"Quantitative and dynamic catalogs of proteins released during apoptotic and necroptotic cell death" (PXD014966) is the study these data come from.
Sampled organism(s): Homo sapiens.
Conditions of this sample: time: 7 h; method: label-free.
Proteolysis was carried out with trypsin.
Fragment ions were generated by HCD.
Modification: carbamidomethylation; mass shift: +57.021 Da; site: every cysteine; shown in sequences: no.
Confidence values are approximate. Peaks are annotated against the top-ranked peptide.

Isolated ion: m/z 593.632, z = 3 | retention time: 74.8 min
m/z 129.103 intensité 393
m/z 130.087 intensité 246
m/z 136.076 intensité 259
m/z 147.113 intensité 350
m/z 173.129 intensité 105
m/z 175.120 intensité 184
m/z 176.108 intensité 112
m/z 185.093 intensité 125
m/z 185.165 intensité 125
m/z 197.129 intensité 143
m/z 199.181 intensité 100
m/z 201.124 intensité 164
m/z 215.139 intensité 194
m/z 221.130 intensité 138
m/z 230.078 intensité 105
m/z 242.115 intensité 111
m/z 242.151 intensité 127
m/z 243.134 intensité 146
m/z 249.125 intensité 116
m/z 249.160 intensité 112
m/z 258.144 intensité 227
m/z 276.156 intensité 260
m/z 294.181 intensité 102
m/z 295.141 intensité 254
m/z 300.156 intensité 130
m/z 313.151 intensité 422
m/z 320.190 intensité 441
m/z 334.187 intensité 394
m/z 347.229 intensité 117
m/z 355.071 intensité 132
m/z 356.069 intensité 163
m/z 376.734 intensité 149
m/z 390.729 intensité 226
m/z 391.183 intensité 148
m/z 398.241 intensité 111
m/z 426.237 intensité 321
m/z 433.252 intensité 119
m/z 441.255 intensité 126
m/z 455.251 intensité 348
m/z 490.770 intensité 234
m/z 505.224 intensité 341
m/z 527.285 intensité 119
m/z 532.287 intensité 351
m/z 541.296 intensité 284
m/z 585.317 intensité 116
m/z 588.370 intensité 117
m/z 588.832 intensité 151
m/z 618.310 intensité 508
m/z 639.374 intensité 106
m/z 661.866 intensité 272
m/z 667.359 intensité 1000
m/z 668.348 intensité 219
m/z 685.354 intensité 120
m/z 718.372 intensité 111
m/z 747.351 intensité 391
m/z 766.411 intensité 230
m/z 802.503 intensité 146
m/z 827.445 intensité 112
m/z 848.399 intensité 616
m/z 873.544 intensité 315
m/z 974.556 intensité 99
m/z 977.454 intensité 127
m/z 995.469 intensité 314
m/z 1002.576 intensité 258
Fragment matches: 147.113 is y1 | 276.156 is y2 | 391.183 is y3 | 505.224 is y4 | 618.310 is y5 | 747.351 is y6 | 848.399 is y7 | 995.469 is y8 | 185.093 is b2 | 313.151 is b3 | 426.237 is b4 | 527.285 is b5 | 685.354 is b7 | 129.103 is y1-H2O | 130.087 is y1-NH3 | 258.144 is y2-H2O | 977.454 is y8-H2O | 295.141 is b3-H2O | 766.411 is b8-H2O | 398.241 is a4
Best candidate: PSQITGTVFTELNDEK (99%)
Calculated monoisotopic mass: 1777.8734 Da; Matched intensity: 40%; Source protein: Formin-like protein 1 (FMNL1, O95466); Residues: 652-667; Organism: Homo sapiens; Neutral mass: 1777.874 Da; Order not fixed by the main ion series: P1-S2, G6-T7